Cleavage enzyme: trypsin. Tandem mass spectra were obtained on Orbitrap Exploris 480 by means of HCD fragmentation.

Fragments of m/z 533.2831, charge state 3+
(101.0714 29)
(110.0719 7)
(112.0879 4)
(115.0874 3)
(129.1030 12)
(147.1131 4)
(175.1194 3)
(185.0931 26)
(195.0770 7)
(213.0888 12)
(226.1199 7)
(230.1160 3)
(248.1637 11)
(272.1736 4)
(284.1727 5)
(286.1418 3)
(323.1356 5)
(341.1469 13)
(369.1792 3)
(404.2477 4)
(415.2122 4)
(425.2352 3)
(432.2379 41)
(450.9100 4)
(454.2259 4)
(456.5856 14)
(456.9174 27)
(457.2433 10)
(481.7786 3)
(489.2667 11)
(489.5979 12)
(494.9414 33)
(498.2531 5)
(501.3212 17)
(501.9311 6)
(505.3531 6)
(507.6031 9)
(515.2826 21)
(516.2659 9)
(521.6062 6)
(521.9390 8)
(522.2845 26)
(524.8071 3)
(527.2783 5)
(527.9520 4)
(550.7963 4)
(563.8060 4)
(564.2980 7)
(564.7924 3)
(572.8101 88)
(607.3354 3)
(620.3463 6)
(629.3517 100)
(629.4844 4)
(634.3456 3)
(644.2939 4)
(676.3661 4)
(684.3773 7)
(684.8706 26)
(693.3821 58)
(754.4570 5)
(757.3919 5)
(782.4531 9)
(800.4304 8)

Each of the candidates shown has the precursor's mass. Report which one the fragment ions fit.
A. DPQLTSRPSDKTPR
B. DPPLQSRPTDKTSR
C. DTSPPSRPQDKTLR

Candidate A. b and y ions matched: 11 for A, 3 for B and 1 for C.

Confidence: confident
Matched peaks: 101.0714 Q immonium | 112.0879 R-17 immonium | 175.1194 y1 | 185.0931 a2 | 195.0770 b2-18 | 213.0888 b2 | 226.1199 internal PQ | 272.1736 y2 | 323.1356 b3-18 | 341.1469 b3 | 454.2259 b4 | 494.9414 y13(3+) | 501.3212 y4 | 522.2845 y9(2+) | 527.2783 precursor-18(3+) | 563.8060 y10-18(2+) | 564.2980 y10-17(2+) | 572.8101 y10(2+) | 620.3463 y11-18(2+) | 629.3517 y11(2+) | 684.3773 y12-18(2+) | 684.8706 y12-17(2+) | 693.3821 y12(2+) | 800.4304 y7